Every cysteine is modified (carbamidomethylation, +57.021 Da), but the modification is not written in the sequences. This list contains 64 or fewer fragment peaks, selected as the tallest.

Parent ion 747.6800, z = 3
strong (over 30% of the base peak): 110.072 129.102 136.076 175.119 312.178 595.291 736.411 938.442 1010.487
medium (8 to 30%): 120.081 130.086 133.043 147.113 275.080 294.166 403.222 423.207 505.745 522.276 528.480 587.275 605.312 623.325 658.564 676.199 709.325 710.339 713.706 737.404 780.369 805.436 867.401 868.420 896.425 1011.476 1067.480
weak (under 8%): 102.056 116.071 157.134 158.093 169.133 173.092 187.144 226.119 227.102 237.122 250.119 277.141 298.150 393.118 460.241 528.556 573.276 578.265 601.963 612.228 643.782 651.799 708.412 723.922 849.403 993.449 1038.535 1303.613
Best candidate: RHEVTICNYEASANPADHR as its M+1 isotope (90%)
Mods: only the fixed ones; Theoretical neutral mass: 2239.0189 Da; Explained intensity: 68%
Fragment ions:
102.056  immonium E
110.072  immonium H
133.043  immonium C(cam)
136.076  immonium Y
158.093  y1-NH3
175.119  y1
275.080  internal CN
277.141  b2-NH3
294.166  b2
298.150  y5²⁺
312.178  y2
423.207  b3
505.745  b8²⁺
522.276  b4
578.265  y5-NH3
587.275  b9²⁺
595.291  y5
605.312  b5-H2O
623.325  b5
651.799  b10²⁺
708.412  a6
709.325  y6
736.411  b6
780.369  y7
849.403  y8-H2O
867.401  y8
896.425  b7
938.442  y9
993.449  b8-NH3
1010.487  b8
1067.480  y10

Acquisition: The specimen is from Homo sapiens. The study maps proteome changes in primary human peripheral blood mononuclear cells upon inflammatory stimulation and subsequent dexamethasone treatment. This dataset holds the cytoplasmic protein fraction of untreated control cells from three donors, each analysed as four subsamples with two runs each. Sample conditions: material: peripheral blood mononuclear cells; treatment: untreated control; extract: cytoplasmic proteins; method: LC-MS/MS, Q Exactive. Protease used: trypsin. Peptide fragmentation: HCD.